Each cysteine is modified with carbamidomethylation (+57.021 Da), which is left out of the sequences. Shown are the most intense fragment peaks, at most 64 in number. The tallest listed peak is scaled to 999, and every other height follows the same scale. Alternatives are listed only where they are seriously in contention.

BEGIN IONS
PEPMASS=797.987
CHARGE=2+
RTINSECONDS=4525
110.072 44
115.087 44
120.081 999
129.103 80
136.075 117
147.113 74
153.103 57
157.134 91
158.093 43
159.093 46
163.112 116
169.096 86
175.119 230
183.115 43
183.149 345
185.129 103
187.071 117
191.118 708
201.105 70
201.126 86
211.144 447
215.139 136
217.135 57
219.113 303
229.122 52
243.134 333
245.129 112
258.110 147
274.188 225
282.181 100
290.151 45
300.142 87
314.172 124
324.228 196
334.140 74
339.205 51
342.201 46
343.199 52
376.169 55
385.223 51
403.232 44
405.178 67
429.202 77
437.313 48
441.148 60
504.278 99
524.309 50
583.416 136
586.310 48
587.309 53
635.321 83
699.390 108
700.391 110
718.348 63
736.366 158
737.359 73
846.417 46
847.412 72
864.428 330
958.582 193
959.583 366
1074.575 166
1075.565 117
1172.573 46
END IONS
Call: LEAPLIPFMPLLIK
Estimated probability: 0.90
Chemical formula: C79H131N15O17S | Intensity explained: 30% | Cleavages seen: 6 of 13 | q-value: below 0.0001 | Source protein: Rap guanine nucleotide exchange factor 4 (RAPGEF4, G1T8L6) | Measured neutral mass: 1593.959 Da
Assigned peaks: 120.081 immonium F, 129.103 y1-H2O, 147.113 y1, 215.139 a2, 243.134 b2, 282.181 internal-APL, 314.172 b3, 324.228 internal-PLI, 376.169 internal-PFM, 437.313 internal-PLLI, 524.309 b5, 583.416 y5, 586.310 internal-PFMPL, 699.390 internal-PLIPFM, 958.582 y8

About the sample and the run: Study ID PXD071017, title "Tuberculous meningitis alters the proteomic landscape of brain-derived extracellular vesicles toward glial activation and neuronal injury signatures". The sample was taken from Oryctolagus cuniculus. The sample: material: brain-derived extracellular vesicles. Enzymatic digestion was performed using trypsin. The instrument in this experiment was Orbitrap Exploris 240.